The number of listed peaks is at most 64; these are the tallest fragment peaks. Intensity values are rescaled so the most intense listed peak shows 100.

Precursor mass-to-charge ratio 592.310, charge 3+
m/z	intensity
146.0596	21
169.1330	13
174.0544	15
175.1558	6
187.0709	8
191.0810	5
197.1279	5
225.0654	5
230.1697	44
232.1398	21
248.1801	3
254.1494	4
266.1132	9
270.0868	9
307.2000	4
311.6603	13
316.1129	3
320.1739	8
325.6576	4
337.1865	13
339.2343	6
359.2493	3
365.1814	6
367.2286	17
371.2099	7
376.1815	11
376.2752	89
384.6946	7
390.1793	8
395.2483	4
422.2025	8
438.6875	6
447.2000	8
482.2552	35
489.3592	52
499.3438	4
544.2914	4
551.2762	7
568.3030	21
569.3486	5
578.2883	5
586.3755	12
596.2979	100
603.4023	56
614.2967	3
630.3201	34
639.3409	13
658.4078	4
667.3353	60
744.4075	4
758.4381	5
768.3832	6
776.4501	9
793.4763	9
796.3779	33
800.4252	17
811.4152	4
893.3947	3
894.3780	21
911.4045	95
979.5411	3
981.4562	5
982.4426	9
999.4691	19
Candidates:
- (tmt)-HDNAEDAW(kyn)NLK(tmt) - 90%
Formula: C71[13C]8H121N19[15N]2O25
Theoretical neutral mass: 1773.9052 Da
Bonds covered: 10 of 10
Protein match: Leucine-rich PPR motif-containing protein, mitochondrial (Lrpprc, Q6PB66)
Protein's organism: Mus musculus
Observed mass: 1773.908 Da
Order not shown by the fragments: none
Peak labels:
187.0709	int DA
230.1697	intact tag
316.1129	int AED
325.6576	b4-NH3++
339.2343	a1
359.2493	y1-NH3
367.2286	b1
376.2752	y1
390.1793	b5-NH3++
447.2000	b6-H2O++
482.2552	b2
489.3592	y2
568.3030	a3
578.2883	b3-H2O
586.3755	y3-NH3
596.2979	b3
603.4023	y3
639.3409	a4
667.3353	b4
768.3832	a5
776.4501	y4-NH3
793.4763	y4
796.3779	b5
893.3947	b6-H2O
894.3780	b6-NH3
911.4045	b6
979.5411	y6
982.4426	b7

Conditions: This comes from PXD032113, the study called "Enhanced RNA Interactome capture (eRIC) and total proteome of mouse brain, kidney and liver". The sample material stems from Mus musculus. The peptides result from digestion with trypsin. The experiment used Orbitrap Fusion Lumos as its mass spectrometer.